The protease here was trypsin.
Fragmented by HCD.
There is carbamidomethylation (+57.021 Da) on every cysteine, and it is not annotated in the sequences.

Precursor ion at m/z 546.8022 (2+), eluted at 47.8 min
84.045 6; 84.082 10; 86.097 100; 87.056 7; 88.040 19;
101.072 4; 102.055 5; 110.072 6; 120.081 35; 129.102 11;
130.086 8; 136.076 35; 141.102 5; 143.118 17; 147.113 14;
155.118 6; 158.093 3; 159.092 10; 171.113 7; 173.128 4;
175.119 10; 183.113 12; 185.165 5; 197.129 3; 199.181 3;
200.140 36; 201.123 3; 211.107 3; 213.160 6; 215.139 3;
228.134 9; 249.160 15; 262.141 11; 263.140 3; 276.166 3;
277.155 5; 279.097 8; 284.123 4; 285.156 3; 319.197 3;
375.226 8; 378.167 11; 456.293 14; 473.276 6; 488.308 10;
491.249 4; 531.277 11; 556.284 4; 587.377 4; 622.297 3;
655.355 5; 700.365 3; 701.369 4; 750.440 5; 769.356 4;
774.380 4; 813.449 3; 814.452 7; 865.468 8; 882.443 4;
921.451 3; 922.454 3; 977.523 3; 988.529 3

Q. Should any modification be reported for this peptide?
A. No, there is none to report.

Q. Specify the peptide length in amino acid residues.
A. It has 9 residues.

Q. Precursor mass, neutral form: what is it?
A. M = (m/z − 1.00728) × 2 = 1091.590 Da.

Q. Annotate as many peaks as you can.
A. 147.11 (y1), 262.14 (y2), 375.23 (y3), 488.31 (y4), 587.38 (y5), 750.44 (y6), 865.47 (y7), 228.13 (b2), 129.10 (y1-H2O), 130.09 (y1-NH3), 211.11 (b2-NH3), 700.37 (b6-H2O), 813.45 (b7-H2O), 87.06 (a1), 200.14 (a2), 185.17 (internal VL-CO), 213.16 (internal VL), 263.14 (internal YV), 279.10 (internal DY), 378.17 (internal DYV), 491.25 (internal LDYV), 84.08 (imm K-NH3), 86.10 (imm L/I), 88.04 (imm D), 136.08 (imm Y)

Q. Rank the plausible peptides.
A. NLDYVLLDK
Probability correct: 99%

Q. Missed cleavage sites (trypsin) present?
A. Missed cleavages: none.

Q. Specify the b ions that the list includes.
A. b2.

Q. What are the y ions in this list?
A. y1, y2, y3, y4, y5, y6 and y7.

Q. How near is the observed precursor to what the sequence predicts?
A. The m/z calculates to 546.8004, so the error is +3.3 ppm.